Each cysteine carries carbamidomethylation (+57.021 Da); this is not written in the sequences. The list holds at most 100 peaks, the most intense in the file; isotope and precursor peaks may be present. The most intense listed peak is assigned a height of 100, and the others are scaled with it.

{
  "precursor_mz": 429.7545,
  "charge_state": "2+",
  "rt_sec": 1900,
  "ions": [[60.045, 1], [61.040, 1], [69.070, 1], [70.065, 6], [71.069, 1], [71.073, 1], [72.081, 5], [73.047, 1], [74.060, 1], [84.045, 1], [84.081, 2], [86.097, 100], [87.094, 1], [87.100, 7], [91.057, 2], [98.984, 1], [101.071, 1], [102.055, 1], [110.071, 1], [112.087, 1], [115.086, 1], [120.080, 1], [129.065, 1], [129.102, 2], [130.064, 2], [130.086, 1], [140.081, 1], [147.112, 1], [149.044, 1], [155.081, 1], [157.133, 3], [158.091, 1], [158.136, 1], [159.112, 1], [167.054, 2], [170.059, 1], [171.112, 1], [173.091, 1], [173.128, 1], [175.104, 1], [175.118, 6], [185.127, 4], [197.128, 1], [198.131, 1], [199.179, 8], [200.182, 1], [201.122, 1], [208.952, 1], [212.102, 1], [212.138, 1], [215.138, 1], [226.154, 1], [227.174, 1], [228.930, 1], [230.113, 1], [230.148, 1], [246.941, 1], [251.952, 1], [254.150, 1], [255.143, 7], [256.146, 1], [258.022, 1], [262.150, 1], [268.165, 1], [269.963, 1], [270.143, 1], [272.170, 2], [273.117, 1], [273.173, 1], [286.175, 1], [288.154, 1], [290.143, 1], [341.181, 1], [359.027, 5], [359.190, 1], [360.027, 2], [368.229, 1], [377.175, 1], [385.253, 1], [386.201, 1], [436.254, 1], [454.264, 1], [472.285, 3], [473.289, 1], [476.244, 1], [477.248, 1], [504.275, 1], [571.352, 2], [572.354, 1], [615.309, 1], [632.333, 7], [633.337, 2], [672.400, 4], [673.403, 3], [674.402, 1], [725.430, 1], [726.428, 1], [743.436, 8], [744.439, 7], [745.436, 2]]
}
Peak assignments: 175.118 = y1+ +R, 290.143 = y2+ +D, 504.275 = y4+ +TL, 632.333 = y6+ +GA, 227.174 = b2+ +LI, 158.091 = y1-NH3+, 273.117 = y2-NH3+, 386.201 = y3-NH3+, 615.309 = y6-NH3+, 199.179 = a2+, 101.071 = int(GA-CO), 129.065 = int(GA), 155.081 = int(AT-H2O), 171.112 = int(IG), 173.091 = int(AT), 197.128 = int(TL-H2O), 212.102 = int(GAT-H2O), 215.138 = int(TL), 230.113 = int(GAT), 268.165 = int(ATL-H2O), 286.175 = int(ATL), 74.060 = T immonium, 86.097 = L/I immonium, 112.087 = R-NH3 immonium, 87.100 = L/I immonium isotope, 200.182 = a2+ isotope, 633.337 = y6+ isotope
Possible identities: {"LIGATLDR": "80%", "something unlisted": "20%"}

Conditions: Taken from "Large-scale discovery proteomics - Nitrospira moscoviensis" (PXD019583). Source organism: Nitrospira moscoviensis. Conditions of this sample: run type: fraction series; strain: M-1; genome: NZ_CP011801.1; material: cells; medium: NOB mineral salts medium with nitrite; setting: membrane bioreactor, steady state; extract: soluble protein fraction, high pH reversed-phase fractionated; fraction: high pH fraction 4. Peptides were generated by digestion with trypsin. Measurements were performed with Q Exactive as the instrument.